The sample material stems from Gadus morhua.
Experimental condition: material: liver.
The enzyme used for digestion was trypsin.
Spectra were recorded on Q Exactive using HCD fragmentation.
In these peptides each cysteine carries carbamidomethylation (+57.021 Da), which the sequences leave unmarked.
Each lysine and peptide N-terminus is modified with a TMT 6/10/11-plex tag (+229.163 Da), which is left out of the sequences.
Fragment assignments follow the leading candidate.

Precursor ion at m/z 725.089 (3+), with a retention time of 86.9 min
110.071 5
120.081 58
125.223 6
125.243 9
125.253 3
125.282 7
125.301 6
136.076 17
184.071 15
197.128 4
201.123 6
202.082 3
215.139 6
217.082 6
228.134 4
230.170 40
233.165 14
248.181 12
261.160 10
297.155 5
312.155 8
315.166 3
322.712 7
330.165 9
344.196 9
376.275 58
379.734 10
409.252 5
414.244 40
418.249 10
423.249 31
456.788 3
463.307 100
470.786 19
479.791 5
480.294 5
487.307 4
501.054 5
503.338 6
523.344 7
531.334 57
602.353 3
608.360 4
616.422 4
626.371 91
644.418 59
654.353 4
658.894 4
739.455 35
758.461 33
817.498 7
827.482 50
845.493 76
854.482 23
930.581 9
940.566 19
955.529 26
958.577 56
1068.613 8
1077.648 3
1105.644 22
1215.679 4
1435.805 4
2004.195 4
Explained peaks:
mz,ion
376.28,y1
463.31,y2
626.37,y3
739.46,y4
854.48,y5
955.53,y6
1068.61,y7
1215.68,y8
418.25,b2
531.33,b3
644.42,b4
758.46,b5
845.49,b6
958.58,b7
1105.64,b8
608.36,y3-H2O
827.48,b6-H2O
940.57,b7-H2O
503.34,a3
616.42,a4
817.50,a6
930.58,a7
1077.65,a8
184.07,int NS-H2O
197.13,int TL-H2O
201.12,int SL
202.08,int NS
215.14,int TL
217.08,int TD
228.13,int IN
233.17,int LF-CO
261.16,int LF
297.16,int INS-H2O
312.16,int LTD-H2O
315.17,int INS
330.17,int LTD
120.08,imm F
136.08,imm Y
230.17,intact tag
Best match: STLINSLFLTDLYSK - 0.99
Elemental formula: C95[13C]8H167N19[15N]2O29; Theoretical neutral mass: 2172.2448 Da; Matched intensity: 82%; Bonds covered: 13 of 14; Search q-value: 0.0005; Order not fixed by the main ion series: S1-T2